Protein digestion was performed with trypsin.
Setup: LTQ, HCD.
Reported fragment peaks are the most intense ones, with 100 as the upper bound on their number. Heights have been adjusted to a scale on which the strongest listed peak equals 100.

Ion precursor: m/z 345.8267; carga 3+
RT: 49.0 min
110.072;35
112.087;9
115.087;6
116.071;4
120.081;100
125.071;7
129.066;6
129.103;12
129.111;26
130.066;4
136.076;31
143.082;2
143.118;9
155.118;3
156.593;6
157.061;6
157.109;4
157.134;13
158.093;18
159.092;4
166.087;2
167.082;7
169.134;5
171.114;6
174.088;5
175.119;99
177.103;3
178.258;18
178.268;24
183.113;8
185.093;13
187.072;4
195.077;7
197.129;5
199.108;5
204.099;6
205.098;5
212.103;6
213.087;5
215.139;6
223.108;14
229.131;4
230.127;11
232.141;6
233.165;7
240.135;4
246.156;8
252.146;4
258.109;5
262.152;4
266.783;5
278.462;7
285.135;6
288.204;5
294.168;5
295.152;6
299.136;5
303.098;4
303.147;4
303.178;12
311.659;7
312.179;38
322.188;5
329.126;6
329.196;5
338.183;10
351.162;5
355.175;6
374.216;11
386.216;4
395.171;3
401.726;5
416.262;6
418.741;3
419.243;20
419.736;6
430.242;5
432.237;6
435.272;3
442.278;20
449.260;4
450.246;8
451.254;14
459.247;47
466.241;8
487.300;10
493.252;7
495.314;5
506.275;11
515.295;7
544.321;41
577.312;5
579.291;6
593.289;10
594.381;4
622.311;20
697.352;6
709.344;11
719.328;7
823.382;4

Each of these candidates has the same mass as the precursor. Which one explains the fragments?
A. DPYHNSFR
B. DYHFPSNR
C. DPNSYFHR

C, i.e. DPNSYFHR.

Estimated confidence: near certain
Peak annotations: [(120.081, "Imm-F"), (175.119, "y1+"), (459.247, "y3+"), (312.179, "y2+"), (110.072, "Imm-H"), (136.076, "Imm-Y"), (622.311, "y4+"), (158.093, "y1-NH3+"), (185.093, "a2+"), (230.127, "y3++"), (709.344, "y5+"), (112.087, "Imm-R-NH3"), (195.077, "b2-H2O+"), (311.659, "y4++"), (295.152, "y2-NH3+"), (212.103, "internal-PN"), (355.175, "y5++"), (156.593, "y2++"), (285.135, "internal-FH"), (213.087, "b2+"), (299.136, "a3+"), (294.168, "y2-H2O+"), (157.109, "y1-H2O+"), (303.147, "y4-NH3++"), (823.382, "y6+")]